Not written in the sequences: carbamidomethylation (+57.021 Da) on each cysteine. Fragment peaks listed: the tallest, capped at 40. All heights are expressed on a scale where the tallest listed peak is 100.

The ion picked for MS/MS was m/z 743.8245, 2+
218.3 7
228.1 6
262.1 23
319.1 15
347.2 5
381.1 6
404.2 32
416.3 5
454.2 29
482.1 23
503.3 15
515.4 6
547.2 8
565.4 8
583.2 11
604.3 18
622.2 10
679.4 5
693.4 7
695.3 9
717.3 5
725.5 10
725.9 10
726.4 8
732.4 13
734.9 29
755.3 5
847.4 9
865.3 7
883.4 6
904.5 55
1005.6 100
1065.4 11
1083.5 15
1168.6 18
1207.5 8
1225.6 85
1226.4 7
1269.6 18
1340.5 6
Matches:
#1 TCGYTGDQTVGEAK (confidence 0.99)
Modified residues: only the fixed ones | Formula: C60H95N17O25S | Share of listed intensity explained: 88% | Source protein: Uncharacterized protein (AB1Y20_002388, A0AB34J8X6) | Species: Prymnesium parvum
Ion assignments:
218.3 7 y2
228.1 6 ?
262.1 23 b2
319.1 15 b3
347.2 5 y3
381.1 6 ?
404.2 32 y4
416.3 5 ?
454.2 29 a4
482.1 23 b4
503.3 15 y5
515.4 6 ?
547.2 8 ?
565.4 8 b5-H2O
583.2 11 b5
604.3 18 y6
622.2 10 b6-H2O
679.4 5 ?
693.4 7 y13^2
695.3 9 ?
717.3 5 ?
725.5 10 ?
725.9 10 ?
726.4 8 ?
732.4 13 y7
734.9 29 precursor-H2O^2
755.3 5 b7
847.4 9 y8
865.3 7 b8-H2O
883.4 6 b8
904.5 55 y9
1005.6 100 y10
1065.4 11 b10-H2O
1083.5 15 b10
1168.6 18 y11
1207.5 8 y12-H2O
1225.6 85 y12
1226.4 7 y12 iso1
1269.6 18 b12
1340.5 6 b13

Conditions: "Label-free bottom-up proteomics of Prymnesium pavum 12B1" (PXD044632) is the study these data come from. Sample source (organism): Prymnesium parvum. The sample: strain: 12B1; material: lyophilized cell pellet; extract: tryptic peptides (urea/SDS lysate). Proteolysis was carried out with trypsin. How were the spectra acquired? On Orbitrap Fusion, using CID. Fragment m/z values are accurate only to about 0.5.